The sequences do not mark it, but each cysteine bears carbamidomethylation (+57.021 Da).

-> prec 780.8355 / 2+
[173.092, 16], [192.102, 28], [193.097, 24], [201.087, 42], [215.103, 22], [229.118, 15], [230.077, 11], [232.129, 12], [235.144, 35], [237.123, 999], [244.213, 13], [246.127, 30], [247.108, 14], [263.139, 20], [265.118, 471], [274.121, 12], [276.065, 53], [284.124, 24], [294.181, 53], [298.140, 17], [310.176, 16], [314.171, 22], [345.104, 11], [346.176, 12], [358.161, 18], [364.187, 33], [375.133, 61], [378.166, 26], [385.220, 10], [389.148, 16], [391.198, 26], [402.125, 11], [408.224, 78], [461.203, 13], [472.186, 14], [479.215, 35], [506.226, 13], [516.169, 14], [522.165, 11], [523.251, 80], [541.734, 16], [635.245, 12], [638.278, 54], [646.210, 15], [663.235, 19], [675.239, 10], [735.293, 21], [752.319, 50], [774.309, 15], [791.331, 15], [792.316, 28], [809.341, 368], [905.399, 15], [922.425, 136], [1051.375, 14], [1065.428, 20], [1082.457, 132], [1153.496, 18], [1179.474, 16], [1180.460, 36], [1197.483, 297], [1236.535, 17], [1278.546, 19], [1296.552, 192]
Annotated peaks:
y2 +FK	294.18
y3 +N	408.22
y4 +D	523.25
y5 +D	638.28
y8 +LGN	922.43
y9 +C	1082.46
y9²⁺	541.73
y10 +D	1197.48
y11 +V	1296.55
b2 +TY	265.12
b3 +V	364.19
b4 +D	479.22
y3-NH3	391.20
y4-NH3	506.23
y6-NH3	735.29
y7-NH3	792.32
y9-NH3	1065.43
y10-H2O	1179.47
y10-NH3	1180.46
y11-H2O	1278.55
b2-H2O	247.11
b3-H2O	346.18
b4-H2O	461.20
a2	237.12
int VD	215.10
int ND	230.08
int YV-CO	235.14
int CL-CO	246.13
int YV	263.14
int CL	274.12
int DC	276.07
int NDD	345.10
int VDC	375.13
int YVD	378.17
int DCL	389.15
int GNDD	402.13
Top candidate: TYVDCLGNDDNFK 0.99
Explained intensity: 78%
Cleavages seen: 8 of 12
Neutral mass: 1559.656 Da
Order not shown by the fragments: T1-Y2, L6-N8, F12-K13

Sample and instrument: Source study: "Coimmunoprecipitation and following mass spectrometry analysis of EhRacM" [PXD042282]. Taxonomy: Entamoeba histolytica HM-1:IMSS. Experimental condition: strain: HM-1:IMSS; material: trophozoites; genotype: HA-EhRacM overexpression; treatment: DSP crosslinking; medium: BIS medium; extract: anti-HA co-immunoprecipitation eluate. Proteolysis: trypsin. The measurements were made on Orbitrap Fusion Lumos.